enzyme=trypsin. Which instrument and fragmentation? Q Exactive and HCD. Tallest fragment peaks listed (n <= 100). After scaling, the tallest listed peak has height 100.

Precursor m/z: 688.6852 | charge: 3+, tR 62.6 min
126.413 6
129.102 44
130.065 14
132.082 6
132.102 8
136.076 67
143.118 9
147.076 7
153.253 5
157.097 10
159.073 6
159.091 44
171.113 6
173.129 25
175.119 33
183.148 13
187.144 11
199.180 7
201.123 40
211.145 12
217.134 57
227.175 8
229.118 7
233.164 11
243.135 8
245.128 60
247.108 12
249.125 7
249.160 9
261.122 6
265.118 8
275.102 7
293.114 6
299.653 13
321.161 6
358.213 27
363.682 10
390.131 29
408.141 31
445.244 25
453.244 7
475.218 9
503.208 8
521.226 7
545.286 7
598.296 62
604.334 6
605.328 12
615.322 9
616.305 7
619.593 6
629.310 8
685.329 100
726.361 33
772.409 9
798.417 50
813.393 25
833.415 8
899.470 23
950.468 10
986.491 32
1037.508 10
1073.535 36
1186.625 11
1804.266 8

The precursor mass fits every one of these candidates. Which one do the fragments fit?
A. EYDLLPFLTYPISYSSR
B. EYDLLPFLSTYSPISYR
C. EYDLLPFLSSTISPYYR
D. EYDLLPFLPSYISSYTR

Option C, EYDLLPFLSSTISPYYR.

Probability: 0.99
Fragment annotation:
136.076,immonium Y
173.129,int LS-CO
175.119,y1
183.148,int LP-CO
199.180,int LL-CO
201.123,int LS
211.145,int LP
217.134,int PF-CO
227.175,int LL
229.118,int DL
245.128,int PF
261.122,int PY
265.118,a2
275.102,b2-H2O
293.114,b2
299.653,y4^2
321.161,y2-NH3
358.213,int LPF
390.131,b3-H2O
408.141,b3
445.244,int PFLS
503.208,b4-H2O
521.226,b4
598.296,y4
616.305,b5-H2O
685.329,y5
772.409,y13^2
798.417,y6
899.470,y7
986.491,y8
1073.535,y9
1186.625,y10